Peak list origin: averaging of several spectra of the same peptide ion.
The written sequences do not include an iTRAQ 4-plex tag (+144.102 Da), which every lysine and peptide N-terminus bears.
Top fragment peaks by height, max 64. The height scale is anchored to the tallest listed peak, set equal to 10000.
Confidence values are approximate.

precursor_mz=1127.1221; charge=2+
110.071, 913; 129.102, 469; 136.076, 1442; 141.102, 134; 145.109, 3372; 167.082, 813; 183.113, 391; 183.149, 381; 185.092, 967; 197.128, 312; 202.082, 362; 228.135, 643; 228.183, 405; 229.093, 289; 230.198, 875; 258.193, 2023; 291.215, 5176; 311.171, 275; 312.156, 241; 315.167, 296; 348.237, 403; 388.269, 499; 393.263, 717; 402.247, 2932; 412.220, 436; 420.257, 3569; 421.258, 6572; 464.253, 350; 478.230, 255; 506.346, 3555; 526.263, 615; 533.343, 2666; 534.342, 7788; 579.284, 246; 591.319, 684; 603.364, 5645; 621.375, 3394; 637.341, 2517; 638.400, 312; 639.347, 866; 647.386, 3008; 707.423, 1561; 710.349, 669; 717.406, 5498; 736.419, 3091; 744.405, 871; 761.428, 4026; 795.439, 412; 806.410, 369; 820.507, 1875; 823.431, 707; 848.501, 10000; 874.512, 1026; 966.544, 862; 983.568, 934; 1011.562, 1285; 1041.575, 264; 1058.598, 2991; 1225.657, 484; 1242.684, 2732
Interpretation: LYLSNLYPSPSINNIEK
Assignment confidence: 99%
Molecular formula: C98[13C]6H165N23[15N]2O30; Calculated monoisotopic mass: 2252.2296 Da; Share of listed intensity explained: 85%; Bonds covered: 13 of 16
Explained peaks:
110.071, 913 ?; 129.102, 469 ?; 136.076, 1442 Y immonium; 141.102, 134 ?; 145.109, 3372 whole tag; 167.082, 813 internal-PS-H2O; 183.113, 391 ?; 183.149, 381 ?; 185.092, 967 internal-PS; 197.128, 312 ?; 202.082, 362 internal-SN; 228.135, 643 internal-NL; 228.183, 405 ?; 229.093, 289 internal-NN; 230.198, 875 a1; 258.193, 2023 b1; 291.215, 5176 y1; 311.171, 275 ?; 312.156, 241 ?; 315.167, 296 internal-LSN; 348.237, 403 ?; 388.269, 499 ?; 393.263, 717 a2; 402.247, 2932 y2-H2O; 412.220, 436 internal-PSIN; 420.257, 3569 y2; 421.258, 6572 b2; 464.253, 350 ?; 478.230, 255 internal-YLSN; 506.346, 3555 a3; 526.263, 615 internal-PSINN; 533.343, 2666 y3; 534.342, 7788 b3; 579.284, 246 ?; 591.319, 684 ?; 603.364, 5645 b4-H2O; 621.375, 3394 b4; 637.341, 2517 ?; 638.400, 312 ?; 639.347, 866 internal-PSINNI; 647.386, 3008 y4; 707.423, 1561 ?; 710.349, 669 ?; 717.406, 5498 b5-H2O; 736.419, 3091 ?; 744.405, 871 y5-NH3; 761.428, 4026 y5; 795.439, 412 ?; 806.410, 369 ?; 820.507, 1875 a6; 823.431, 707 ?; 848.501, 10000 b6; 874.512, 1026 y6; 966.544, 862 ?; 983.568, 934 a7; 1011.562, 1285 b7; 1041.575, 264 y8-NH3; 1058.598, 2991 y8; 1225.657, 484 y10-NH3; 1242.684, 2732 y10

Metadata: The sample material stems from Plasmodium falciparum. How were the ions fragmented? By HCD.